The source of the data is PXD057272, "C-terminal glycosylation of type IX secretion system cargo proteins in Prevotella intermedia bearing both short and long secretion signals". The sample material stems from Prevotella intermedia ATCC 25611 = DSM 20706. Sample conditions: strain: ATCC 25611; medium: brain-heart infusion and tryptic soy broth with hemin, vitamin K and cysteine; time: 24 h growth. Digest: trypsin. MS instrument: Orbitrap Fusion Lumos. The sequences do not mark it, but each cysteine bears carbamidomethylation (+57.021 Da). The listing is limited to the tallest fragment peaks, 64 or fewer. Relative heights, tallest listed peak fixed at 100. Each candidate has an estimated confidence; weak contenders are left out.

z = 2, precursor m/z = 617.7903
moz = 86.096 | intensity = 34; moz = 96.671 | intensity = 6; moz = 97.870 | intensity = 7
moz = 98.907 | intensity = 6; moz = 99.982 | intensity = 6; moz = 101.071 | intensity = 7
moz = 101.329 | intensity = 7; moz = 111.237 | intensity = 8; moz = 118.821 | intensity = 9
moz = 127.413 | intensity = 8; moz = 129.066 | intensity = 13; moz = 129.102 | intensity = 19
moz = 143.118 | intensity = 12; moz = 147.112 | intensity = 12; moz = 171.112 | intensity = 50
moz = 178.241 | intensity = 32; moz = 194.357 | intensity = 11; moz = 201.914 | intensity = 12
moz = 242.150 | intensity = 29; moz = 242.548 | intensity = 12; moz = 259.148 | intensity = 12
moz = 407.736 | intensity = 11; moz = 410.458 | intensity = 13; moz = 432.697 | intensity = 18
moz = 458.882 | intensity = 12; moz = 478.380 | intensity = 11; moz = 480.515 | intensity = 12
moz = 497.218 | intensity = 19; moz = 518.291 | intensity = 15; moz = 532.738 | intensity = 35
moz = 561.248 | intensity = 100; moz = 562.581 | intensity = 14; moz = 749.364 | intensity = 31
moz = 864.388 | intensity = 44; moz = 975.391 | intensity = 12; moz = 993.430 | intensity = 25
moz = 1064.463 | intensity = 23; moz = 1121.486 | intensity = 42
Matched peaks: 147.112 [y1 +K]; 518.291 [y4 +NKE]; 749.364 [y6 +CA]; 864.388 [y7 +D]; 432.697 [y7++]; 993.430 [y8 +E]; 497.218 [y8++]; 1064.463 [y9 +A]; 532.738 [y9++]; 1121.486 [y10 +G]; 561.248 [y10++]; 171.112 [b2 +LG]; 242.150 [b3 +A]; 129.102 [y1-H2O]; 143.118 [a2]; 101.071 [int. GA-CO]; 129.066 [int. GA]; 86.096 [immonium L/I]
Candidates, best first:
1) LGAEDCANKEK - 0.99
Formula: C49H83N15O20S
Intensity explained: 71%
Backbone bonds with an ion: 7 of 10
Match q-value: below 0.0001
Protein: Triosephosphate isomerase (tpiA, A0A2M8TS90)
Residues: 515-525
Species: Prevotella intermedia
Observed mass: 1233.566 Da